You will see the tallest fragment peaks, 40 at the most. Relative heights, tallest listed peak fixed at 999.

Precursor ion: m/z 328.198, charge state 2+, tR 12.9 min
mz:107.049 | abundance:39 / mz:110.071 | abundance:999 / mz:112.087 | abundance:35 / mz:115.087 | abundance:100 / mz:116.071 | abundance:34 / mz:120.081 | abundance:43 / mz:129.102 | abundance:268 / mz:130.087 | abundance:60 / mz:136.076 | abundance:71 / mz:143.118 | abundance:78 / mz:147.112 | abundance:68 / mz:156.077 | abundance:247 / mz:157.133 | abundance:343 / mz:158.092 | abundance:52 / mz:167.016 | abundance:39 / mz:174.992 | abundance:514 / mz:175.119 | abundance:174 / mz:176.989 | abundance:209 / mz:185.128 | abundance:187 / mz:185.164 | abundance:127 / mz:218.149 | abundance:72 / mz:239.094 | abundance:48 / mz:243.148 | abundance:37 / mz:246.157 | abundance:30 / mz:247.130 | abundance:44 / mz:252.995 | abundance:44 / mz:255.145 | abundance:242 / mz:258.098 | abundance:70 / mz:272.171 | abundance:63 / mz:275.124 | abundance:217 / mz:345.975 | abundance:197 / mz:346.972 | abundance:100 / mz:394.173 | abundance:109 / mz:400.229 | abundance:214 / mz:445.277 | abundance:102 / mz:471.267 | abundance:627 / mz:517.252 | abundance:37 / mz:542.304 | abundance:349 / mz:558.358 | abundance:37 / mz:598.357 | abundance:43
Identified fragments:
mz,ion
175.119,y1
272.171,y2
400.229,y4
471.267,y5
542.304,y6
185.128,b2
158.092,y1-NH3
255.145,y2-NH3
157.133,a2
112.087,immonium R-NH3
Best candidate: LAAGAPR
Confidence in the match: very high, 99%
Other candidates: none
Intensity explained: 36%
Bonds covered: 5 of 6
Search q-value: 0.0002
Protein match: Mitochondrial uncoupling protein 1 (PUMP1, O81845)

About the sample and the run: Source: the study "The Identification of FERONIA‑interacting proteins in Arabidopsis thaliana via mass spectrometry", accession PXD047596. Sample from Arabidopsis thaliana. Digested with trypsin. The peptide ions were fragmented by HCD; the mass spectrometer was Q Exactive HF-X.